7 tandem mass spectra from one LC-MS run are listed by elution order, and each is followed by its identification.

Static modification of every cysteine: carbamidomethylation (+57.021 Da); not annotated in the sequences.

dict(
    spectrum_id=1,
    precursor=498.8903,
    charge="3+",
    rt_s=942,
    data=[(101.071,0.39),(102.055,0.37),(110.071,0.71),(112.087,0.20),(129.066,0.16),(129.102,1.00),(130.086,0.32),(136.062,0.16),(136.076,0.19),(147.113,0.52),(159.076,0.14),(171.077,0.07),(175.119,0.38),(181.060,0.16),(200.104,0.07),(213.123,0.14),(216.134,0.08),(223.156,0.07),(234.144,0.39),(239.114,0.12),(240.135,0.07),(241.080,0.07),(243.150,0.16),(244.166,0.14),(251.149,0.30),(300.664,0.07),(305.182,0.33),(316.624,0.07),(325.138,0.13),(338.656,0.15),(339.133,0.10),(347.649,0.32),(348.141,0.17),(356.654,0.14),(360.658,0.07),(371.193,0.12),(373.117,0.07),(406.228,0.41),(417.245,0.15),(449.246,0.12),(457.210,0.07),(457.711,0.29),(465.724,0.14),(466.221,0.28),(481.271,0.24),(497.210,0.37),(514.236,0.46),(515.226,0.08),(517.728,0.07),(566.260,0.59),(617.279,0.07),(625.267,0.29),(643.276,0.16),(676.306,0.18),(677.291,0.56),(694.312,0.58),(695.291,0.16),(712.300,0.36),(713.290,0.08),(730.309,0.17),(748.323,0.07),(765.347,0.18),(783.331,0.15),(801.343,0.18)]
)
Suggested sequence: ENRDQSAQCTASK, probability 0.99
Bonds covered: 9 of 12
Protein's organism: Homo sapiens
Precursor neutral mass: 1493.649 Da
Residues the ladder does not order: E1-D4
Explained peaks: y1 at 147.113; y2 at 234.144; y3 at 305.182; y4 at 406.228; y5 at 566.260; y6 at 694.312; y7 at 765.347; b4 at 515.226; b5 at 643.276; b6 at 730.309; b7 at 801.343; y1-H2O at 129.102; y1-NH3 at 130.086; y2-H2O at 216.134; y6-H2O at 676.306; y6-NH3 at 677.291; y6-H2O++ at 338.656; y7-NH3 at 748.323; y11-H2O++ at 617.279; b4-H2O at 497.210; b5-H2O at 625.267; b6-H2O at 712.300; b6-NH3 at 713.290; b6-H2O++ at 356.654; b7-H2O at 783.331; a1 at 102.055; internal SA at 159.076; internal AQ at 200.104; internal NRDQ at 514.236; imm(Q) at 101.071; imm(R-NH3) at 112.087

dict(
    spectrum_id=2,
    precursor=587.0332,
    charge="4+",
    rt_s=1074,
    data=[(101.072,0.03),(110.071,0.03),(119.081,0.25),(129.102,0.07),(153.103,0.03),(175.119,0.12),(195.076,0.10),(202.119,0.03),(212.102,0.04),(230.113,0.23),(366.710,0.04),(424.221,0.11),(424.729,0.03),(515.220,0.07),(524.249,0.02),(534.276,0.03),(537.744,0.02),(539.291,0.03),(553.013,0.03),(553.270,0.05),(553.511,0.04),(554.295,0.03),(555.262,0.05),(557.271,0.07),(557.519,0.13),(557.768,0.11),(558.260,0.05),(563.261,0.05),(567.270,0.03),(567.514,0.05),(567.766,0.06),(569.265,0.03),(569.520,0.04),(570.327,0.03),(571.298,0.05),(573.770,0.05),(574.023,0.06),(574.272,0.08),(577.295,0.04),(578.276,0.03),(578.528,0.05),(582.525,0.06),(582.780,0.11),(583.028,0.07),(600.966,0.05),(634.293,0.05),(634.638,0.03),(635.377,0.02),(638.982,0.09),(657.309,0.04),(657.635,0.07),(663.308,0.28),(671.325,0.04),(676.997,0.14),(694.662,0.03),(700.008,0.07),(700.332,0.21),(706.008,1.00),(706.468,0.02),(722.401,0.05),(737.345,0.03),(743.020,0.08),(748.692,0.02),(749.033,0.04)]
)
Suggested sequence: TQSNNAENKRPEEDRESGRK, probability 0.99
Bonds covered: 10 of 19
Protein's organism: Homo sapiens
Precursor neutral mass: 2344.104 Da
Residues the ladder does not order: N8-P11, R15-K20
Explained peaks: y6++ at 366.710; y7++ at 424.221; y9++ at 553.270; y13+++ at 534.276; y14+++ at 577.295; y15+++ at 600.966; y16+++ at 638.982; y17+++ at 676.997; y18+++ at 706.008; y19+++ at 748.692; b2 at 230.113; y1-H2O at 129.102; y11-NH3++ at 671.325; b2-H2O at 212.102; a2 at 202.119; p-H2O++++ at 582.525; p-NH3++++ at 582.780; imm(Q) at 101.072; p-NH3++++ M+1 at 583.028; y19+++ M+1 at 749.033

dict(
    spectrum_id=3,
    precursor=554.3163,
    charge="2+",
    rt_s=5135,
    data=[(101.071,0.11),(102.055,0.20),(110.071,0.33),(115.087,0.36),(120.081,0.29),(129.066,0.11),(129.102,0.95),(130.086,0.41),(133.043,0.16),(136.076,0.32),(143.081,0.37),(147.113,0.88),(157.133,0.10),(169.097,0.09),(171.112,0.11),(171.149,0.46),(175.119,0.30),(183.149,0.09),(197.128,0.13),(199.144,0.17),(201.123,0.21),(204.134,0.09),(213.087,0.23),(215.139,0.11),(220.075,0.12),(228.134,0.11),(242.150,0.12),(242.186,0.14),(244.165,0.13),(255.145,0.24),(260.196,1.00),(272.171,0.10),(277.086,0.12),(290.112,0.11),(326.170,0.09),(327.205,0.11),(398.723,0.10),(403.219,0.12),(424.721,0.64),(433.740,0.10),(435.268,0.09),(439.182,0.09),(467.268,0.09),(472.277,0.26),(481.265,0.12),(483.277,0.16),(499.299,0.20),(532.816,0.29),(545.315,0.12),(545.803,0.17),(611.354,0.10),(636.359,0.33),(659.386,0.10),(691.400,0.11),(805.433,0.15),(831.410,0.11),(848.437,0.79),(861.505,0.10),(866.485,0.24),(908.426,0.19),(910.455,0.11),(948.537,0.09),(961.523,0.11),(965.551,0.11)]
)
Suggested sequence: (carb)-VVTRHPDLK, probability 0.99
Bonds covered: 6 of 8
Protein's organism: Homo sapiens
Precursor neutral mass: 1106.618 Da
Residues the ladder does not order: T3-R4, P6-D7
Explained peaks: y1 at 147.113; y2 at 260.196; y4 at 472.277; y7 at 866.485; y7++ at 433.740; y8 at 965.551; y8++ at 483.277; b1 at 143.081; b2 at 242.150; b4 at 499.299; b5 at 636.359; b7 at 848.437; b7++ at 424.721; b8 at 961.523; b8++ at 481.265; y1-H2O at 129.102; y1-NH3 at 130.086; y2-H2O at 242.186; b7-NH3 at 831.410; a1 at 115.087; p-H2O++ at 545.315; p-NH3++ at 545.803; internal VT at 201.123; internal PD at 213.087; internal PDL at 326.170; imm(H) at 110.071

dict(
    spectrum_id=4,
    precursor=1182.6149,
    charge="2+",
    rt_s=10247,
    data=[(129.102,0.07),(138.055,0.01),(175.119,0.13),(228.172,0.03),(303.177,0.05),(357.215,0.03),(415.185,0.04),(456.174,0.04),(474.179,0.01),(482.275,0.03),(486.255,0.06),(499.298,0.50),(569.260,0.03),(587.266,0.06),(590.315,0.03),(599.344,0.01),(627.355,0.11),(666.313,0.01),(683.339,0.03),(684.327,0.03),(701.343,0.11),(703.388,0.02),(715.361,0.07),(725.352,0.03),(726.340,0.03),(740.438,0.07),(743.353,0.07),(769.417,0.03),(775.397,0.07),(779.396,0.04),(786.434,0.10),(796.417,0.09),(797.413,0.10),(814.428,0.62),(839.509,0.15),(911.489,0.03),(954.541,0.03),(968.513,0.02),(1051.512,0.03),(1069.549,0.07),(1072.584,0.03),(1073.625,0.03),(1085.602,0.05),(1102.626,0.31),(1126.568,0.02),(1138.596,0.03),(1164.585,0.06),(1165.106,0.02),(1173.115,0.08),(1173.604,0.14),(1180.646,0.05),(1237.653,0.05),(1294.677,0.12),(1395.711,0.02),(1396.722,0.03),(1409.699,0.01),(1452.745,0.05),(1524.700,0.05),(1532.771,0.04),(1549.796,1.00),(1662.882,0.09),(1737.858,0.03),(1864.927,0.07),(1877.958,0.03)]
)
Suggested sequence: VKEESQLPGTGGPEDVLQPVQR picked at isotope +1, probability 0.90
Bonds covered: 17 of 21
Protein's organism: Homo sapiens
Precursor neutral mass: 2363.215 Da (M+1 peak)
Residues the ladder does not order: V1-K2, S5-Q6, P13-E14, P19-V20
Explained peaks: y1 at 175.119; y2 at 303.177; y4 at 499.298; y5 at 627.355; y6 at 740.438; y7 at 839.509; y8 at 954.541; y10 at 1180.646; y11 at 1237.653; y12 at 1294.677; y13 at 1395.711; y14 at 1452.745; y15 at 1549.796; y15++ at 775.397; y16 at 1662.882; y18 at 1877.958; b2 at 228.172; b3 at 357.215; b4 at 486.255; b6 at 701.343; b7 at 814.428; b8 at 911.489; b9 at 968.513; b10 at 1069.549; b11 at 1126.568; b14 at 1409.699; b15 at 1524.700; b18 at 1864.927; y4-NH3 at 482.275; y15-NH3 at 1532.771; b6-H2O at 683.339; b6-NH3 at 684.327; b7-H2O at 796.417; b7-NH3 at 797.413; a7 at 786.434; p-H2O++ at 1173.115; p-NH3++ at 1173.604; internal EESQ at 474.179; y13 M+1 at 1396.722

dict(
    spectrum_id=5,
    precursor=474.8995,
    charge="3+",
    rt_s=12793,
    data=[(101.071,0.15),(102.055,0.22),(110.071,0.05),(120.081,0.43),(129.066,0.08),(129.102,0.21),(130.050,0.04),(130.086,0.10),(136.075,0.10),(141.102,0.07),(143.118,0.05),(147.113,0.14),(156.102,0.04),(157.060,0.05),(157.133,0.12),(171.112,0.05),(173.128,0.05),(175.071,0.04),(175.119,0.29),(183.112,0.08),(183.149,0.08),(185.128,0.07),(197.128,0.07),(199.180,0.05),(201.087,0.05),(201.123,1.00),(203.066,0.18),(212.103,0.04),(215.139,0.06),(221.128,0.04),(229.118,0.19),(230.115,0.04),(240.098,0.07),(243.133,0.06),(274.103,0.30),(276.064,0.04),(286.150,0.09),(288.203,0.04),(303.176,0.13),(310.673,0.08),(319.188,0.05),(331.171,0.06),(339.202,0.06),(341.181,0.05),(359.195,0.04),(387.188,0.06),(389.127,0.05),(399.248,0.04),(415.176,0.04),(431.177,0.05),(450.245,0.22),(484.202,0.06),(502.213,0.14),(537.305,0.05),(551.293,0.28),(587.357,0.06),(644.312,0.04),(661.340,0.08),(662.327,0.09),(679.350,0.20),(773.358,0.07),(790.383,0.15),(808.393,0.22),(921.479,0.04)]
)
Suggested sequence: DLSDAIEQTFQR, probability 0.99
Bonds covered: 9 of 11
Protein's organism: Homo sapiens
Precursor neutral mass: 1421.677 Da
Residues the ladder does not order: D1-L2, S3-D4
Explained peaks: y1 at 175.119; y2 at 303.176; y3 at 450.245; y4 at 551.293; y5 at 679.350; y6 at 808.393; y7 at 921.479; b2 at 229.118; b4 at 431.177; b5 at 502.213; y2-NH3 at 286.150; y5-H2O at 661.340; y5-NH3 at 662.327; y5-H2O++ at 331.171; y6-H2O at 790.383; b5-H2O at 484.202; a2 at 201.123; internal AI-CO at 157.133; internal SD-CO at 175.071; internal AI at 185.128; internal SD at 203.066; internal IE-CO at 215.139; internal IE at 243.133; internal SDA at 274.103; internal LSDA at 387.188; imm(Q) at 101.071; imm(E) at 102.055; imm(F) at 120.081

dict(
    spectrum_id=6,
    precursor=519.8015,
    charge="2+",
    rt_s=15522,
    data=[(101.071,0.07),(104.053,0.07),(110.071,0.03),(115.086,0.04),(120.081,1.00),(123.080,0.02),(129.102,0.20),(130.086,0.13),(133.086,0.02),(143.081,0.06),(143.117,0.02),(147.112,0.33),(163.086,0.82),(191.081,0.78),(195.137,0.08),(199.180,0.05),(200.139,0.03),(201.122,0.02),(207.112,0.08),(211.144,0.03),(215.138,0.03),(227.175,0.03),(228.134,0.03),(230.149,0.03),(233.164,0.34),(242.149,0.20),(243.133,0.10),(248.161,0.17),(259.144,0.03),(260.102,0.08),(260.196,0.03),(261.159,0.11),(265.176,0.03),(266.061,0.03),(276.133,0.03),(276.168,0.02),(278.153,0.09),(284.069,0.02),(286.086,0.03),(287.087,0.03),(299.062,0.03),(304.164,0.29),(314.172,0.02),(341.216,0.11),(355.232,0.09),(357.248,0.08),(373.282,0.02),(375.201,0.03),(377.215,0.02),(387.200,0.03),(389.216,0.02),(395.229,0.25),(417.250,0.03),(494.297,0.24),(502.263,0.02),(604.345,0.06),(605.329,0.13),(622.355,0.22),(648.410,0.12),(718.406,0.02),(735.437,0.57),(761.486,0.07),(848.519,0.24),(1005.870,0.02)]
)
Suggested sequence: (carb)-FLLQVFTK, probability 0.99
Bonds covered: 7 of 7
Protein's organism: Homo sapiens
Precursor neutral mass: 1037.588 Da
Residues the ladder does not order: none
Explained peaks: y1 at 147.112; y2 at 248.161; y3 at 395.229; y4 at 494.297; y5 at 622.355; y6 at 735.437; y7 at 848.519; b1 at 191.081; b2 at 304.164; b3 at 417.250; y1-H2O at 129.102; y1-NH3 at 130.086; y2-H2O at 230.149; y3-H2O at 377.215; y5-H2O at 604.345; y5-NH3 at 605.329; y6-NH3 at 718.406; a1 at 163.086; a2 at 276.168; internal LL-CO at 199.180; internal QV-CO at 200.139; internal LL at 227.175; internal QV at 228.134; internal LQ at 242.149; internal LQV at 341.216; internal LLQ at 355.232; internal QVF at 375.201; imm(Q) at 101.071; imm(F) at 120.081

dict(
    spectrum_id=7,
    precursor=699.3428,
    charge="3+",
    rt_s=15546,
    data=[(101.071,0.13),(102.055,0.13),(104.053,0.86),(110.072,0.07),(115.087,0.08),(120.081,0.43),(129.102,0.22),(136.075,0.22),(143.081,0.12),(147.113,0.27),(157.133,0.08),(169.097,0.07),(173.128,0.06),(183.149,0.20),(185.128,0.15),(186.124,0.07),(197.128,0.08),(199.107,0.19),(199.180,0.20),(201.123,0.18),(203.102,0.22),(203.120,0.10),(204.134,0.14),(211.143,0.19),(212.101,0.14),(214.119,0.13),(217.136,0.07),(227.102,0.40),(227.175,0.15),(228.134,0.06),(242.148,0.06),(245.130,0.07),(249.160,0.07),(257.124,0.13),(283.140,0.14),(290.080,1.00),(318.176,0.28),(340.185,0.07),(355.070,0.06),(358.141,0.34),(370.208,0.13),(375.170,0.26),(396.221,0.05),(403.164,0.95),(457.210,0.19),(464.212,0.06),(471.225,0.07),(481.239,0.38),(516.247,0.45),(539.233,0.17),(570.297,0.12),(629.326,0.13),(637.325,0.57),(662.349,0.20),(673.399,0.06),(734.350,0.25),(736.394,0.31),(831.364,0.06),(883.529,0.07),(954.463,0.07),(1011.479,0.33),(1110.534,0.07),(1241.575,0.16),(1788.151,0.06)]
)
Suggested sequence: (carb)-DMIILPEMVGSMVGVYNGK, probability 0.99
Bonds covered: 12 of 18
Protein's organism: Homo sapiens
Precursor neutral mass: 2095.007 Da
Residues the ladder does not order: D1-M2, P6-V9, S11-M12, G14-V15
Explained peaks: y1 at 147.113; y2 at 204.134; y3 at 318.176; y4 at 481.239; y6 at 637.325; y7 at 736.394; y9 at 954.463; y10 at 1011.479; y14++ at 734.350; b2 at 290.080; b3 at 403.164; b4 at 516.247; b5 at 629.326; y1-H2O at 129.102; y2-H2O at 186.124; y4-NH3 at 464.212; a3 at 375.170; internal LP-CO at 183.149; internal PE-CO at 199.107; internal II-CO at 199.180; internal LP at 211.143; internal MI-CO at 217.136; internal PE at 227.102; internal II at 227.175; internal MI at 245.130; internal LPE at 340.185; internal PEM at 358.141; internal PEMV at 457.210; internal LPEM at 471.225; imm(E) at 102.055; imm(M) at 104.053; imm(Y) at 136.075

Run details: Derived from Homo sapiens. Sample conditions: material: cell line; strain: TYKNUCP. Cleaved with trypsin. Fragmented using HCD.